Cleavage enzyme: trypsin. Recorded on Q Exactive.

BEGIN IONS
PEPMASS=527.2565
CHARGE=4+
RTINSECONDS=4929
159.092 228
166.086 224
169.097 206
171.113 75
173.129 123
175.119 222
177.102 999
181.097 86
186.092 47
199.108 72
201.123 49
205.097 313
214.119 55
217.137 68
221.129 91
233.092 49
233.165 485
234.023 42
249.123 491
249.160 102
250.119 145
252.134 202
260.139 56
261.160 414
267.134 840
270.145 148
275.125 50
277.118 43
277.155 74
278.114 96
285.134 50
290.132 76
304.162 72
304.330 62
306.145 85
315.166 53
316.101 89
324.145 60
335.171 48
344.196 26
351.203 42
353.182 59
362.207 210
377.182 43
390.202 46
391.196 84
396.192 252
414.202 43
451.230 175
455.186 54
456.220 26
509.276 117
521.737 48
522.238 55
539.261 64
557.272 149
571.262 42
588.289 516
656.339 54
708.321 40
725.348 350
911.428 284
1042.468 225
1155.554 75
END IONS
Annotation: [(175.119, "y1+"), (304.162, "y2+"), (451.230, "y3+"), (588.289, "y4+"), (725.348, "y5+"), (911.428, "y6+"), (456.220, "y6++"), (1042.468, "y7+"), (521.737, "y7++"), (1155.554, "y8+"), (205.097, "b2+"), (306.145, "b3+"), (571.262, "y4-NH3+"), (708.321, "y5-NH3+"), (557.272, "b6-H2O+"), (656.339, "b7-H2O+"), (177.102, "a2+"), (252.134, "int TPA-H2O"), (270.145, "int TPA"), (315.166, "int TVN"), (377.182, "int VNY"), (391.196, "int NYL"), (455.186, "int MWH"), (522.238, "int NYLM"), (159.092, "immonium W")]
Peptide: GFTPATVNYLMWHHFER
Chance of being right: 99%
Runners-up: -
Modified residues: none; Chemical formula: C99H136N26O24S; Monoisotopic mass: 2104.9942 Da; Precursor error: +1.3 ppm; Matched intensity: 46%; Cleavages seen: 10 of 16; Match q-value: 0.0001